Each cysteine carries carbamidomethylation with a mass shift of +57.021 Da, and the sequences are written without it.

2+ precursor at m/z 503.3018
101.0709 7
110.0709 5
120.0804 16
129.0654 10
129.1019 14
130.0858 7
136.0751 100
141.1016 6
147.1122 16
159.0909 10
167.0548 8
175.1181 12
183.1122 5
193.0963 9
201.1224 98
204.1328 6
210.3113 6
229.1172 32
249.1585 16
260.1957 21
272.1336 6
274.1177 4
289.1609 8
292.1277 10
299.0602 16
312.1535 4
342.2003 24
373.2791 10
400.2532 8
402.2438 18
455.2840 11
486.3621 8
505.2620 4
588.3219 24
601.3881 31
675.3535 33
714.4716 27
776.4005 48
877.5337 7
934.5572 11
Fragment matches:
  101.0709 a2+
  129.0654 b2+
  129.1019 y1-H2O+
  130.0858 y1-NH3+
  136.0751 imm Y
  147.1122 y1+
  260.1957 y2+
  274.1177 b3-H2O+
  292.1277 b3+
  342.2003 IDI internal
  373.2791 y3+
  455.2840 IDII internal
  486.3621 y4+
  505.2620 YIDI internal
  601.3881 y5+
  714.4716 y6+
  877.5337 y7+
  934.5572 y8+
Best candidate: AGYIDIILK (almost certain, 99%)
Mods: none; Molecular formula: C48H80N10O13; Precursor error: -1.6 ppm; Share of listed intensity explained: 45%; Cleavages seen: 8 of 8; Source protein: Talin-2-like (LOC116304195, A0A6P8IU60); Location: 404-412; Neutral mass: 1004.589 Da

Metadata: The sample under study is from Actinia fragacea. Experimental condition: extract: SDT buffer protein extract, trypsin digest. Protease for the digest: trypsin. What were the spectra measured on? Q Exactive HF.